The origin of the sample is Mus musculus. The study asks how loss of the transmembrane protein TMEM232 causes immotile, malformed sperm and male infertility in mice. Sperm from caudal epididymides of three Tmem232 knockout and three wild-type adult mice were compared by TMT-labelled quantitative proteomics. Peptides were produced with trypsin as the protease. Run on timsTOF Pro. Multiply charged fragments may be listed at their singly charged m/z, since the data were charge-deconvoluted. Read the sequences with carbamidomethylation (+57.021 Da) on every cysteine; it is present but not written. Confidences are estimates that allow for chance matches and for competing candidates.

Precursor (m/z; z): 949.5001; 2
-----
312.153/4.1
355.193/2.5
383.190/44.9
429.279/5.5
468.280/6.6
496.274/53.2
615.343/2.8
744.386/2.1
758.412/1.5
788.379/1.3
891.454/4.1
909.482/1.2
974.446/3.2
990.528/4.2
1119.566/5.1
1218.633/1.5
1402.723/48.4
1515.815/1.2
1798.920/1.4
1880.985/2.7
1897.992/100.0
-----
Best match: LPEGVPQPARMPYISDK
Match probability: 0.60
Close rivals: other, probability 0.40
Peak identities:
-----
312.153/4.1 "unknown"
355.193/2.5 "unknown"
383.190/44.9 "internal PEGV"
429.279/5.5 "unknown"
468.280/6.6 "a5"
496.274/53.2 "b5"
615.343/2.8 "unknown"
744.386/2.1 "unknown"
758.412/1.5 "unknown"
788.379/1.3 "unknown"
891.454/4.1 "unknown"
909.482/1.2 "unknown"
974.446/3.2 "unknown"
990.528/4.2 "unknown"
1119.566/5.1 "unknown"
1218.633/1.5 "unknown"
1402.723/48.4 "y12"
1515.815/1.2 "unknown"
1798.920/1.4 "unknown"
1880.985/2.7 "unknown"
1897.992/100.0 "precursor"
-----